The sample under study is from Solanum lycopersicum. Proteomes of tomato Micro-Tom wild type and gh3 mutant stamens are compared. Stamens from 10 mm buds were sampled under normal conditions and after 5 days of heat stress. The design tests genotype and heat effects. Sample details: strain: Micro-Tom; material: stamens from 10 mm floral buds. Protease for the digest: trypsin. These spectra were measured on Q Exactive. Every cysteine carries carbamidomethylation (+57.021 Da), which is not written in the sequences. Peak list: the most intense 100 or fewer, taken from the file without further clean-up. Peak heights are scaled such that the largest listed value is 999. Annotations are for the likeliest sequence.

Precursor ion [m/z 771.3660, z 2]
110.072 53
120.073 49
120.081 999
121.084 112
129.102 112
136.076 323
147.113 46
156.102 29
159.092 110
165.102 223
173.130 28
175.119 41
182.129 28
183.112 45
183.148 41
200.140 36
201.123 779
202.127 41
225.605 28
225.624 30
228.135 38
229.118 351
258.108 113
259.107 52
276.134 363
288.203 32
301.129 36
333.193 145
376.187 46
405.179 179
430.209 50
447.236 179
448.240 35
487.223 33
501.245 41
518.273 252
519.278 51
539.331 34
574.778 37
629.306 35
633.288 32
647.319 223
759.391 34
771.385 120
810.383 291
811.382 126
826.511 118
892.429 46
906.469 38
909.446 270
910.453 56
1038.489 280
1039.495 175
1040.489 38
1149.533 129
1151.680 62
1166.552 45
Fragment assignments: y1 147.113, y2 333.193, y3 447.236, y4 518.273, y5 647.319, y6 810.383, y7 909.446, y8 1038.489, y9 1166.552, b2 229.118, b3 376.187, b5 633.288, y1-H2O 129.102, y3-NH3 430.209, y4-NH3 501.245, y5-H2O 629.306, y9-NH3 1149.533, y9-H2O 2+ 574.778, b4-NH3 487.223, a2 201.123, int. QE 258.108, int. FQ 276.134, int. NW 301.129, int. FQE 405.179, immonium F 120.081, immonium Y 136.076, immonium W 159.092, immonium F iso1 121.084, a2 iso1 202.127, y3 iso1 448.240, y4 iso1 519.278, y6 iso1 811.382, y7 iso1 910.453, y8 iso1 1039.495, y8 iso2 1040.489
Ranking:
1. DIFQEVYEANWK (99%)
PTMs: none
Calculated mass: 1540.7198 Da
Precursor error: -1.5 ppm
Share of listed intensity explained: 84%
Bonds covered: 10 of 11
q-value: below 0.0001
Source protein: Isocitrate dehydrogenase [NADP] (LOC101268602, A0A3Q7E8I1)
Location: 227-238
Species: Solanum lycopersicum
Stretches of unproven order: D1-I2